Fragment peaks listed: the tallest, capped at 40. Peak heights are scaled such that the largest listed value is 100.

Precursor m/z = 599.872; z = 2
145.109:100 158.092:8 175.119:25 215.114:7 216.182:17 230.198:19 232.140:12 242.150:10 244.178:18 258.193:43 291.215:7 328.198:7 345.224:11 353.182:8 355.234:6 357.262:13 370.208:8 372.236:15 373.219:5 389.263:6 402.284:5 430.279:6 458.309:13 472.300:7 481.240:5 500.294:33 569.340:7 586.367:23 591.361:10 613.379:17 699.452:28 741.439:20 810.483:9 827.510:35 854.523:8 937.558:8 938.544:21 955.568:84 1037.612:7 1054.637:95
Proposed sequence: (itraq4)-VQQIQLLGR
Match confidence: 99%
Modified residues: an iTRAQ 4-plex tag on the N-terminus
Monoisotopic mass: 1197.7315 Da
Matched intensity: 71%
Cleavages seen: 8 of 8
Protein: Golgi-associated PDZ and coiled-coil motif-containing protein (Gopc, Q8BH60)
Location: 219-227
Observed mass: 1197.729 Da
Residues whose order the peaks leave open: none
Annotation: intact tag 145.11; y1-17 158.09; y1 175.12; y2-17 215.11; a1 216.18; y2 232.14; internal QI 242.15; b1 244.18; y3-17 328.20; y3 345.22; internal IQL 355.23; internal QQI 370.21; b2 372.24; y4 458.31; a3 472.30; b3 500.29; y5-17 569.34; y5 586.37; p-17^2 591.36; b4 613.38; y6 699.45; b5 741.44; y7-17 810.48; y7 827.51; b6 854.52; y8-17 938.54; y8 955.57

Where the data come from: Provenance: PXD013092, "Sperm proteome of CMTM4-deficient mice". Sample: Mus musculus. Conditions of this sample: material: sperm; itraq mix: Cmtm4 knockout and wild type. The peptides result from digestion with trypsin. Note that the instrument was Q Exactive.